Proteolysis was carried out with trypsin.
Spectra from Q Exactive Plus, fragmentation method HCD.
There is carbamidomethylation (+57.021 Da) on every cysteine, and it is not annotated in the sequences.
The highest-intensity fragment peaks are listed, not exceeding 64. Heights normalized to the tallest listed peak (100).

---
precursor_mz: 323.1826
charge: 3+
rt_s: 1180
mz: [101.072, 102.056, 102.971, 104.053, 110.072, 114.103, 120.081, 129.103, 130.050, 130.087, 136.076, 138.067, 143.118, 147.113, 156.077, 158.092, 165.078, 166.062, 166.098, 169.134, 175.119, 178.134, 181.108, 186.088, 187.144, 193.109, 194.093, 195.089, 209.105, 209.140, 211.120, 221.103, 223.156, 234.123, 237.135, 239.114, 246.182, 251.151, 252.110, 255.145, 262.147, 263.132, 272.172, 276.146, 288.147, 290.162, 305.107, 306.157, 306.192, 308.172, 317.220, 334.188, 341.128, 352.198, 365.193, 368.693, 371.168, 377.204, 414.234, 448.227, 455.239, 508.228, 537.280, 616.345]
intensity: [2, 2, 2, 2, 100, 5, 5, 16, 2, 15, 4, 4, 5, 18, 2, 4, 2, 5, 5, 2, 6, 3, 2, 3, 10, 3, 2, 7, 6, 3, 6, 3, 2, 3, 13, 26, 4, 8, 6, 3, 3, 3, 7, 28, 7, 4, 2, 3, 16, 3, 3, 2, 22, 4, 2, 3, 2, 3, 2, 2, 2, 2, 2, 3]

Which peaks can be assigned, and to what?
147.11 [y1 +K], 246.18 [y2 +V], 317.22 [y3 +A], 616.35 [y6 +NAN], 377.20 [y7(2+) +H], 352.20 [b3 +TLH], 537.28 [b5 +NA], 129.10 [y1-H2O], 130.09 [y1-NH3], 414.23 [y4-NH3], 368.69 [y7-NH3(2+)], 334.19 [b3-H2O], 448.23 [b4-H2O], 187.14 [a2], 365.19 [internal LHN], 371.17 [internal NANA], 110.07 [imm(H)]

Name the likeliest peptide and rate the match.
TLHNANAVK [confident, 99%]